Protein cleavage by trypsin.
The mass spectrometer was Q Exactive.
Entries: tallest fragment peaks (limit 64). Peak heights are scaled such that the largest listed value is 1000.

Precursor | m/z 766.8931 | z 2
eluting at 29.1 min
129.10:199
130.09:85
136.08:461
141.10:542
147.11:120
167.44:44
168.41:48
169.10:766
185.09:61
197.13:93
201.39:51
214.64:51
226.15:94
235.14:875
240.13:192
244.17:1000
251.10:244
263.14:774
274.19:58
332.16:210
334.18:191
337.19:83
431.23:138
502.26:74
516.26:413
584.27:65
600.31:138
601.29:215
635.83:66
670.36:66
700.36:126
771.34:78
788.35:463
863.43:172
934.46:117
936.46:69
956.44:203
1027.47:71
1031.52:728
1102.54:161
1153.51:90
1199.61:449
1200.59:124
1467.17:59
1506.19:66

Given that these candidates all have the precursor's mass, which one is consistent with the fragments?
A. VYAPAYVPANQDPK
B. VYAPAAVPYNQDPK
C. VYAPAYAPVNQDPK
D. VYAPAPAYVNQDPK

Candidate D. Compare the matched b and y ions: 13 for A, 13 for B, 14 for C and 16 for D.

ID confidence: 99%
Annotated peaks: 129.10 is y1-H2O; 130.09 is y1-NH3; 136.08 is imm. Y; 141.10 is AP-CO internal; 147.11 is y1; 169.10 is AP internal; 226.15 is y2-H2O; 235.14 is a2; 240.13 is APA internal; 244.17 is y2; 263.14 is b2; 332.16 is YAP internal; 334.18 is b3; 337.19 is APAP internal; 431.23 is b4; 502.26 is b5; 516.26 is y9++; 584.27 is y5-NH3; 600.31 is y11++; 601.29 is y5; 670.36 is b7; 700.36 is y6; 863.43 is y7; 934.46 is y8; 1031.52 is y9; 1102.54 is y10; 1199.61 is y11